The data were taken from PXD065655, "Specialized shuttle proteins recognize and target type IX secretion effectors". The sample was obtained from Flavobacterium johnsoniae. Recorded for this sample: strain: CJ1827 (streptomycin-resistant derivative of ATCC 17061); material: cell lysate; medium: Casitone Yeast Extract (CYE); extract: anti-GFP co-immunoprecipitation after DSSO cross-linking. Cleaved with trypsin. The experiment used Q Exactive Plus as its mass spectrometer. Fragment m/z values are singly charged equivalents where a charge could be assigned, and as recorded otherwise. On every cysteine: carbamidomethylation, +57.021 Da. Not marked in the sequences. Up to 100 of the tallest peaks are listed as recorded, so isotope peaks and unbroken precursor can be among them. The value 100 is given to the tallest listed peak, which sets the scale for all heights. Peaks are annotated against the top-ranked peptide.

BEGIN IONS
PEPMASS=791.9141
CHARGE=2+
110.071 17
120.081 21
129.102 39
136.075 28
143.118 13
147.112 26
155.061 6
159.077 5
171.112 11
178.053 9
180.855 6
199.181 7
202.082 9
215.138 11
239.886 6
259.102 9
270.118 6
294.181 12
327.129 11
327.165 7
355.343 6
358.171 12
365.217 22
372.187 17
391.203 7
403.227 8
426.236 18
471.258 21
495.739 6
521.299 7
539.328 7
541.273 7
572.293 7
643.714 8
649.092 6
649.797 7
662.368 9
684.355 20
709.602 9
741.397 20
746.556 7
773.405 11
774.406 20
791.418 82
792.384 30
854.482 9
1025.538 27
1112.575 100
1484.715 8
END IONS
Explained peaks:
120.081	imm(F)
129.102	y(1)-H2O
136.075	imm(Y)
143.118	a(2)
147.112	y(1)
171.112	b(2)
202.082	internal SN
259.102	internal GSN
294.181	y(2)
358.171	internal GSNV
365.217	y(3)
372.187	b(4)
471.258	b(5)
741.397	y(6)
854.482	y(7)
1025.538	y(9)
1112.575	y(10)
Potential peptides:
#1 IGSNVSGNLYNVAFK	0.99
Formula: C71H111N19O22; Error: -0.9 ppm; Intensity explained: 51%; Cleavages seen: 9 of 14; Precursor neutral mass: 1581.814 Da; Order not fixed by the main ion series: I1-G2, S3-N4, G7-N8, Y10-V12